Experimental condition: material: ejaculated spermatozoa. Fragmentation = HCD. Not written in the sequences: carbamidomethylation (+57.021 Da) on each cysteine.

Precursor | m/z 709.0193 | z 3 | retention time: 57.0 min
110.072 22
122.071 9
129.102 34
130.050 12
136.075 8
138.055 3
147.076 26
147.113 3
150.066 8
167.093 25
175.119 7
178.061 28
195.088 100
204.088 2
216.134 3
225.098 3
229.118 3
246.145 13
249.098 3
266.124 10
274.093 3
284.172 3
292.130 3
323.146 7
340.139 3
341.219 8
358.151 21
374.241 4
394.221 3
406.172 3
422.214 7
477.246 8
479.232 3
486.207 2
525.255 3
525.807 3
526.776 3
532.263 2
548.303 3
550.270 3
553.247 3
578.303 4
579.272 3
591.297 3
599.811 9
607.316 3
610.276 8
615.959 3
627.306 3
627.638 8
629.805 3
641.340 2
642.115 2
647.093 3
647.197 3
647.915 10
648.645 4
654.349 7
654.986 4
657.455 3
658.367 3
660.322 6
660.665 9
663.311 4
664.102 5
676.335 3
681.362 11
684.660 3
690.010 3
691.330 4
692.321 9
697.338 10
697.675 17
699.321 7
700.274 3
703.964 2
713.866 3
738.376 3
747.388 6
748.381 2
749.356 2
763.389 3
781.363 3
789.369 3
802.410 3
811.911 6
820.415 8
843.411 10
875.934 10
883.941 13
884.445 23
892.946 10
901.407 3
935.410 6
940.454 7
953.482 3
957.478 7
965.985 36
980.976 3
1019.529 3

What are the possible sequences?
GHYQNVVEVREEHSSKVQ, probability 0.99

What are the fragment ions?
b2 at 195.088, y16^2+ at 965.985, y1 at 147.076, a2 at 167.093, y15^2+ at 884.445, imm(H) at 110.072, b3 at 358.151, y2 at 246.145, y1-NH3 at 130.050, y15-NH3^2+ at 875.934, y10^2+ at 599.811, imm(Y) at 136.075, y14^2+ at 820.415, b6 at 699.321, y16-NH3^2+ at 957.478, b16^2+ at 940.454, y14-NH3^2+ at 811.911, y3 at 374.241, y13^2+ at 763.389, b17-H2O^2+ at 980.976, internal YQ at 292.130, b3-H2O at 340.139, y12^2+ at 713.866, y5 at 548.303, internal SK at 216.134, y2-NH3 at 229.118, y9^2+ at 550.270, y10-NH3^2+ at 591.297, b7-NH3 at 781.363, internal YQN at 406.172, b13^2+ at 789.369, internal HS at 225.098, y17^3+ at 690.010, b4 at 486.207